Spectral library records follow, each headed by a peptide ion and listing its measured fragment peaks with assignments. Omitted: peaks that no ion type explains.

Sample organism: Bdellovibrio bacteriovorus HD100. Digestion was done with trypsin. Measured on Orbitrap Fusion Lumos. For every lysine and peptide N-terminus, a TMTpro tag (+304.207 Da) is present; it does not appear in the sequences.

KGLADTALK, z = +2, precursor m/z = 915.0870
Masse 305.214, Int. 23 intact tag
Masse 451.319, Int. 93 y1+
Masse 547.344, Int. 12 b5++
Masse 547.850, Int. 15 b5++ 13C
Masse 564.405, Int. 31 y2+
Masse 597.871, Int. 8 b6++
Masse 633.386, Int. 8 b7++
Masse 633.889, Int. 10 b7++ 13C
Masse 635.439, Int. 11 y3+
Masse 709.517, Int. 10 a1+
Masse 736.487, Int. 62 y4+
Masse 737.512, Int. 80 b1+
Masse 794.536, Int. 11 b2+
Masse 834.485, Int. 7 y5-NH3+
Masse 851.513, Int. 17 y5+
Masse 879.627, Int. 17 a3+
Masse 907.618, Int. 25 b3+
Masse 922.549, Int. 19 y6+
Masse 978.658, Int. 22 b4+
Masse 1092.649, Int. 35 y8+
Masse 1093.677, Int. 100 b5+
Masse 1194.729, Int. 15 b6+
Masse 1195.734, Int. 15 b6+ 13C
Masse 1265.776, Int. 25 b7+
Masse 1266.776, Int. 26 b7+ 13C
Masse 1378.844, Int. 26 b8+
Match confidence: 99%

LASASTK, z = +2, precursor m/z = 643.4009
Masse 305.214, Int. 42 intact tag
Masse 390.303, Int. 36 a1+
Masse 418.298, Int. 100 b1+
Masse 451.319, Int. 46 y1+
Masse 461.340, Int. 3 a2+
Masse 489.335, Int. 48 b2+
Masse 534.352, Int. 3 y2-H2O+
Masse 548.375, Int. 11 a3+
Masse 552.366, Int. 38 y2+
Masse 558.355, Int. 7 b3-H2O+
Masse 576.367, Int. 42 b3+
Masse 619.409, Int. 8 a4+
Masse 629.395, Int. 10 b4-H2O+
Masse 634.396, Int. 14 parent-H2O++
Masse 639.399, Int. 48 y3+
Masse 647.405, Int. 37 b4+
Masse 710.436, Int. 27 y4+
Masse 716.422, Int. 6 b5-H2O+
Masse 734.436, Int. 36 b5+
Masse 797.467, Int. 57 y5+
Masse 817.471, Int. 9 b6-H2O+
Masse 835.485, Int. 21 b6+
Masse 850.495, Int. 6 y6-H2O+
Masse 868.504, Int. 79 y6+
Match confidence: 99%